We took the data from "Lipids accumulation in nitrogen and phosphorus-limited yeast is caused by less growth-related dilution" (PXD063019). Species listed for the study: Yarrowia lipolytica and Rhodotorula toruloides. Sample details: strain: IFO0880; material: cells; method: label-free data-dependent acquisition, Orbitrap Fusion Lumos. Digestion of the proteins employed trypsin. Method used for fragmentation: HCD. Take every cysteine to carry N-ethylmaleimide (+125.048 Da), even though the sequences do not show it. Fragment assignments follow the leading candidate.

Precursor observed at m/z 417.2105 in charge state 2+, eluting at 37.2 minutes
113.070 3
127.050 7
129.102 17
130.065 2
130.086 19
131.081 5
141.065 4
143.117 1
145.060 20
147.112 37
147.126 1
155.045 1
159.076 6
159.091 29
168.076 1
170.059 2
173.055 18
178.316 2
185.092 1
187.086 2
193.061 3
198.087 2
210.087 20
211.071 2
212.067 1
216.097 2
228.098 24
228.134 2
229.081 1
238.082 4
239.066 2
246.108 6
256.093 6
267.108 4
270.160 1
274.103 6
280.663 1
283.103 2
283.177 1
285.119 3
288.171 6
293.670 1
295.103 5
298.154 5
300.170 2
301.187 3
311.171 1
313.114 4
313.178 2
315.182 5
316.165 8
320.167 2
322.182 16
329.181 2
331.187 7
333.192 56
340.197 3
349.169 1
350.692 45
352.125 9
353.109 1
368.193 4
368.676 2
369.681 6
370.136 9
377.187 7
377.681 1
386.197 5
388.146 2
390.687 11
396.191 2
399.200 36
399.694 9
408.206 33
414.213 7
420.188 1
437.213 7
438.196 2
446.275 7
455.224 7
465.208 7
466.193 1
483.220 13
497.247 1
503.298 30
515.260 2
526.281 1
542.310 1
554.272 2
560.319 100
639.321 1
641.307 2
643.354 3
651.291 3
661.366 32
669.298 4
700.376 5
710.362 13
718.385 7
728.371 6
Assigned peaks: y1 +K 147.112 | y2 +W 333.192 | y3 +I 446.275 | y4 +G 503.298 | y5 +G 560.319 | y5^2+ 280.663 | y6 +T 661.366 | y6^2+ 331.187 | y7 +G 718.385 | b2 +DG 173.055 | b3 +T 274.103 | b5 +GG 388.146 | y1-18 129.102 | y1-17 130.086 | y2-18 315.182 | y2-17 316.165 | y6-18 643.354 | y6-18^2+ 322.182 | y7-18 700.376 | y7-18^2+ 350.692 | b2-18 155.045 | b3-18 256.093 | b4-18 313.114 | b5-18 370.136 | b6-18 483.220 | b7-18 669.298 | a2 145.060 | a3 246.108 | precursor-18^2+ 408.206 | GT-28 internal 131.081 | GT-18 internal 141.065 | GT internal 159.076 | GTG-18 internal 198.087 | GTG internal 216.097 | GGI internal 228.134 | IW internal 300.170 | TGGI internal 329.181 | GGIW internal 414.213 | imm(W) 159.091
Assignment: DGTGGIWK
ID confidence: high
Formula: C37H56N10O12 | Monoisotopic mass: 832.4079 Da | Share of listed intensity explained: 68% | Bond coverage: 7 of 7